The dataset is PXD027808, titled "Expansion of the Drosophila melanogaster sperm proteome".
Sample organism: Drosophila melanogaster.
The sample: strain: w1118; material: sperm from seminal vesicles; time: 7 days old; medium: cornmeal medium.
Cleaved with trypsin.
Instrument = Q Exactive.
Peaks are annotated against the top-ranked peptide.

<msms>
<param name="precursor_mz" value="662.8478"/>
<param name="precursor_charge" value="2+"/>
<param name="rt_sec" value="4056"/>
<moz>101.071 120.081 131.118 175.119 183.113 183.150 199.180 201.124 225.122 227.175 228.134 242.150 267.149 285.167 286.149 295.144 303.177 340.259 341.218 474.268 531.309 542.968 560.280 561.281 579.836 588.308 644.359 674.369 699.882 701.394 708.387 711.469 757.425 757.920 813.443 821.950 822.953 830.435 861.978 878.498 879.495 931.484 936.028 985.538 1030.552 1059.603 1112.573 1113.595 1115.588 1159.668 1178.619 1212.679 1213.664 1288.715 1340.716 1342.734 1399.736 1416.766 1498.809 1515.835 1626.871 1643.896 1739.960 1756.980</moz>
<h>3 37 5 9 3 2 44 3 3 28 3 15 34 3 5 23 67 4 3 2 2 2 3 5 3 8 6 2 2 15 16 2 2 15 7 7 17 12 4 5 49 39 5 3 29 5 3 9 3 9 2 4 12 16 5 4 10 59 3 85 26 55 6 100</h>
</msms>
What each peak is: y1 = 175.119, y4 = 474.268, y5 = 588.308, y6 = 701.394, y7 = 830.435, y8 = 931.484, y9 = 1030.552, b2 = 295.144, y2-H2O = 286.149, a2 = 267.149, immonium F = 120.081
Call: FFVTEINAVER
Assignment confidence: 0.99
Mods: none; Elemental formula: C61H93N15O18; Matched intensity: 22%; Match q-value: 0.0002; From protein: Dynein-1, subspecies f (Dhc98D, Q9VAV5); Position in protein: 875-885; Species: Drosophila melanogaster; Observed mass: 1323.681 Da; Residues whose order the peaks leave open: A8-E10